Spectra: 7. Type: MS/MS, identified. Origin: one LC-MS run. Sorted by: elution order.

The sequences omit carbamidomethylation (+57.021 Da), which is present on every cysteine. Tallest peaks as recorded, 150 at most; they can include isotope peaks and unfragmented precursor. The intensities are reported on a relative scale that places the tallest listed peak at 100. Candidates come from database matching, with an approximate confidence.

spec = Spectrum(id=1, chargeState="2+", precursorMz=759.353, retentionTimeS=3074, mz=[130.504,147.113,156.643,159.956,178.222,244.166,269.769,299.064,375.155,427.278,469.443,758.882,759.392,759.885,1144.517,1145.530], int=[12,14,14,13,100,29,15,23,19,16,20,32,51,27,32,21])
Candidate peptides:
1. MK(+114.04)GLEEPEMDPK: highly likely
Modifications: a diglycine remnant of ubiquitin on K2
Molecular formula: C63H104N16O23S2
Calculated mass: 1516.6902 Da
Precursor neutral mass: 1516.691 Da
Ions assigned:
* 1144.517 = y10
* 244.166 = y2
* 1145.530 = y10 iso1
* 147.113 = y1

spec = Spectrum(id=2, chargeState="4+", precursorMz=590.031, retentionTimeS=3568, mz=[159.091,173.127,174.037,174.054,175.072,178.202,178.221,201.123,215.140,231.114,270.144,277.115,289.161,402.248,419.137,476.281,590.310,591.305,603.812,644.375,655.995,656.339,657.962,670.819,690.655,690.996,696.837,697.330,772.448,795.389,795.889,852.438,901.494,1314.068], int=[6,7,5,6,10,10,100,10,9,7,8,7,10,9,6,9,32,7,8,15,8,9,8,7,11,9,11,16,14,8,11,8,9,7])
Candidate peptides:
1. SSLVDEHPEDAEFEQK(+114.04)INR: highly likely
Modifications: a diglycine remnant of ubiquitin on K16
Molecular formula: C99H153N29O38
Calculated mass: 2356.0931 Da
Precursor neutral mass: 2356.095 Da
Ions assigned:
* 644.375 = y4
* 772.448 = y5
* 795.889 = y12(2+) iso1
* 690.655 = y16(3+)
* 289.161 = y2
* 175.072 = b2
* 901.494 = y6
* 402.248 = y3
* 270.144 = b3-H2O
* 795.389 = y12(2+)

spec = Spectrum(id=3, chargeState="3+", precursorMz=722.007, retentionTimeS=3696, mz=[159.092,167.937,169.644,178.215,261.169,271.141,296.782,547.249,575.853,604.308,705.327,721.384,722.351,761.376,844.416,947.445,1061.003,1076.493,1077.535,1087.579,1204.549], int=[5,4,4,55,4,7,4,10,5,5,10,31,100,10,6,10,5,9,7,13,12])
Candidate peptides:
1. WNGFGGK(+114.04)VQEGETIEDGAR: highly likely
Modifications: a diglycine remnant of ubiquitin on K7
Molecular formula: C92H138N28O33
Calculated mass: 2162.9981 Da
Precursor neutral mass: 2162.999 Da
Ions assigned:
* 1204.549 = y11
* 547.249 = y5
* 761.376 = y7
* 947.445 = y9
* 1076.493 = y10
* 159.092 = Imm-W

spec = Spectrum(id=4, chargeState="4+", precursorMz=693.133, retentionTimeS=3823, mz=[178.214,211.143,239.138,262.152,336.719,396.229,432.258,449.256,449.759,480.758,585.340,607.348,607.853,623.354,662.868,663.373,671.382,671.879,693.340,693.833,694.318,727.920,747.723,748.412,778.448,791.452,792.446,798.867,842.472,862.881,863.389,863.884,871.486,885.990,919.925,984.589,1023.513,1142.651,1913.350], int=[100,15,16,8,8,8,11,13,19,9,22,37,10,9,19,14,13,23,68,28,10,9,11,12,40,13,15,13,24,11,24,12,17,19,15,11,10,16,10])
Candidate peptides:
1. GTIK(+114.04)VIDGTSGATLQASALSAKPGGQVK: highly likely
Modifications: a diglycine remnant of ubiquitin on K4
Molecular formula: C118H205N35O41
Calculated mass: 2768.5032 Da
Precursor neutral mass: 2768.503 Da
Ions assigned:
* 778.448 = y16(2+)
* 607.348 = y13(2+)
* 842.472 = y18(2+)
* 585.340 = y6
* 885.990 = y19(2+)
* 662.868 = y14-NH3(2+)
* 449.759 = b8(2+)
* 871.486 = y9
* 1142.651 = y12
* 663.373 = y14-NH3(2+) iso1
* 671.382 = y14(2+)
* 984.589 = y10
* 607.853 = y13(2+) iso1
* 727.920 = y15(2+)

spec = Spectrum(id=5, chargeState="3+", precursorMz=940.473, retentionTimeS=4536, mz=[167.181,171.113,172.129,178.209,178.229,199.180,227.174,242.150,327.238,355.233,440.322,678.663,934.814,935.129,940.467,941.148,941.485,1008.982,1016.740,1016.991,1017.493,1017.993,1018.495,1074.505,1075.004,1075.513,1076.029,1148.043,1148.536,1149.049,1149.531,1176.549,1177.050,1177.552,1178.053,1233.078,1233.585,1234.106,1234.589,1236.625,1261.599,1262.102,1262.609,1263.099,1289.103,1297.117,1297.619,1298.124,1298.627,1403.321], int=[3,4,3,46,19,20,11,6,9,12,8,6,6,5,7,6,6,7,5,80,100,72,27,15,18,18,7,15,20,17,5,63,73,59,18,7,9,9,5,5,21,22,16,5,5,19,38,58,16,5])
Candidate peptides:
1. ILAGLGFDPEMQNRPTQK(+114.04)FSGGWR: highly likely
Modifications: a diglycine remnant of ubiquitin on K18
Molecular formula: C125H191N37O36S
Calculated mass: 2818.3973 Da
Precursor neutral mass: 2818.397 Da
Ions assigned:
* 1017.493 = y16(2+) iso1
* 1016.991 = y16(2+)
* 1177.050 = y19(2+) iso1
* 1017.993 = y16(2+) iso2
* 1176.549 = y19(2+)
* 1177.552 = y19(2+) iso2
* 1298.124 = y22(2+) iso2
* 1297.619 = y22(2+) iso1
* 1018.495 = y16(2+) iso3
* 1262.102 = y21(2+) iso1
* 1261.599 = y21(2+)
* 1148.536 = y18(2+) iso1
* 199.180 = a2
* 1297.117 = y22(2+)
* 1075.513 = y17(2+) iso2
* 1178.053 = y19(2+) iso3
* 1075.004 = y17(2+) iso1
* 1298.627 = y22(2+) iso3
* 1262.609 = y21(2+) iso2
* 1074.505 = y17(2+)
* 1148.043 = y18(2+)
* 355.233 = b4
* 227.174 = b2
* 327.238 = a4
* 1233.585 = y20(2+) iso1
* 1233.078 = y20(2+)
* 940.467 = precursor(3+)
* 242.150 = int. LAG
* 171.113 = int. GL

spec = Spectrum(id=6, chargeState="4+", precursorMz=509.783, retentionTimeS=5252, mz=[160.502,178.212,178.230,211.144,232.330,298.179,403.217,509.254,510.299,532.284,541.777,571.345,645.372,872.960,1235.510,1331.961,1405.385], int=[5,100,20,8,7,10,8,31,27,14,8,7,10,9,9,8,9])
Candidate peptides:
1. SPLVAAMQHFLPVLK(+114.04)DR: highly likely
Modifications: a diglycine remnant of ubiquitin on K15
Molecular formula: C92H150N26O24S
Calculated mass: 2035.1037 Da
Precursor neutral mass: 2035.103 Da
Ions assigned:
* 532.284 = y3
* 298.179 = b3
* 645.372 = y4
* 541.777 = b10(2+)

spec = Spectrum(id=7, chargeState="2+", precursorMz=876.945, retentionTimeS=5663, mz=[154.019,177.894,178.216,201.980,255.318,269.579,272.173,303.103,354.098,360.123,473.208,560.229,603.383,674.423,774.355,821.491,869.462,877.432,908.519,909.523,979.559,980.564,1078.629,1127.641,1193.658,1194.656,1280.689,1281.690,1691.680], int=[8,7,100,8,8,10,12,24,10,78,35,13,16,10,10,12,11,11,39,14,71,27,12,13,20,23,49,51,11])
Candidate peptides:
1. (+42.01)-MEGLSDVASFATK(+114.04)LK: almost certain
Modifications: acetylation on the N-terminus and a diglycine remnant of ubiquitin on K13
Molecular formula: C76H125N19O26S
Calculated mass: 1751.8764 Da
Precursor neutral mass: 1751.875 Da
Ions assigned:
* 360.123 = b3
* 979.559 = y8
* 1281.690 = y11 iso1
* 1280.689 = y11
* 908.519 = y7
* 473.208 = b4
* 980.564 = y8 iso1
* 303.103 = b2
* 1194.656 = y10 iso1
* 1193.658 = y10
* 603.383 = y4
* 909.523 = y7 iso1
* 821.491 = y6
* 1078.629 = y9
* 674.423 = y5

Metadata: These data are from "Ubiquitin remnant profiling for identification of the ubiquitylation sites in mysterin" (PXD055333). Taxonomy: Homo sapiens. Sample details: strain: HEK293T; material: cells; genotype: mysterin wild type overexpression; extract: K-ε-GG ubiquitin remnant peptide enrichment. Proteins were cut into peptides with trypsin. Acquisition details: instrument Orbitrap Fusion Lumos, fragmentation HCD.